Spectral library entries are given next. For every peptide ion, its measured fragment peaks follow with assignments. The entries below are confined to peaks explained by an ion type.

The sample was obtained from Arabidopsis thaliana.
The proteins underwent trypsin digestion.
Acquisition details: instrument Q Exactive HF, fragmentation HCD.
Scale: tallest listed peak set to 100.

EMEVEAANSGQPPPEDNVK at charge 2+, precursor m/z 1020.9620
895.45;100 y8,
798.39;15 y7,
390.13;9 b3,
760.32;7 b7,
701.34;7 y6,
877.44;7 y8-H2O,
671.27;6 b6-H2O,
1080.53;6 y10,
1146.47;6 b11,
372.12;6 b3-H2O,
1281.61;6 y12,
689.28;6 b6,
1423.67;6 y14,
1167.57;5 y11,
229.12;3 int EV,
600.23;3 b5-H2O,
471.20;3 b4-H2O,
261.09;3 b2,
1352.64;3 y13,
489.20;3 b4,
536.24;3 int PPPED,
300.16;2 int VEA,
961.39;2 b9,
618.24;2 b5,
1552.72;2 y15,
1129.44;2 b11-NH3,
878.42;2 y8-NH3,
874.37;2 b8,
233.10;2 a2,
243.08;2 b2-H2O
Chance of being right: 99%

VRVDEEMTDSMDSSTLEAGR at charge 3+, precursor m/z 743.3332
935.44;100 y9,
432.22;67 y4,
820.41;63 y8,
728.36;62 b6,
859.39;61 b7,
545.30;60 y5,
104.05;52 M immonium,
303.18;50 y3,
646.35;49 y6,
733.39;46 y7,
1162.52;44 b10,
1075.46;38 b9,
232.14;26 y2,
1144.50;25 b10-H2O,
960.44;23 b8,
917.43;21 y9-H2O,
572.75;19 b10-H2O^2+,
217.08;13 int TD,
581.76;12 b10^2+,
175.12;12 y1,
1066.48;11 y10,
203.07;11 int DS,
334.11;10 int DSM,
1153.52;10 y11,
695.79;8 b12-H2O^2+,
304.11;7 int TDS,
471.72;7 b8-H2O^2+,
219.08;7 int SM,
529.24;7 b9-H2O^2+,
470.27;7 b4,
599.32;7 b5,
286.11;6 int TDS-H2O,
256.18;6 b2,
247.07;6 int MD,
1268.53;6 y12,
480.73;6 b8^2+,
175.07;5 int SS,
102.06;5 E immonium
Chance of being right: 99%

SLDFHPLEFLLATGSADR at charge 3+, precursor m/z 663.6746
606.28;100 y6,
677.32;89 y7,
505.24;85 y5,
120.08;52 F immonium,
1086.53;52 b9,
1199.61;45 b10,
659.31;31 y7-H2O,
790.41;31 y8,
175.12;31 y1,
939.46;26 b8,
173.13;23 a2,
201.12;23 b2,
110.07;21 H immonium,
772.40;21 y8-H2O,
448.22;21 y4,
600.27;20 b5,
102.06;13 E immonium,
229.12;9 int LD,
185.13;8 int LA,
331.13;8 int GSAD,
303.65;7 y6^2+,
361.18;5 y3,
216.10;5 y4-NH3^2+,
400.16;5 int DFH,
157.13;5 int LA-CO,
173.09;5 int AT,
330.16;5 y7-H2O^2+,
227.17;4 int LL,
543.77;4 b9^2+,
386.70;4 y8-H2O^2+
Chance of being right: 99%

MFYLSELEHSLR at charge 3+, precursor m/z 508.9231
251.12;100 a2,
120.08;84 F immonium,
136.08;80 Y immonium,
970.49;44 y8,
249.16;41 int YL-CO,
104.05;34 M immonium,
279.12;25 b2,
110.07;23 H immonium,
754.42;22 y6,
512.29;20 y4,
641.34;20 y5,
283.15;20 int FY-CO,
277.15;17 int YL,
175.12;17 y1,
485.75;16 y8^2+,
311.14;10 int FY,
201.12;9 int LS,
542.30;9 y9^2+,
375.24;8 y3,
217.08;8 int SE,
623.83;6 y10^2+,
883.46;6 y7,
173.13;6 int LS-CO,
624.32;5 y5-NH3,
1083.57;5 y9,
288.20;5 y2
Chance of being right: 99%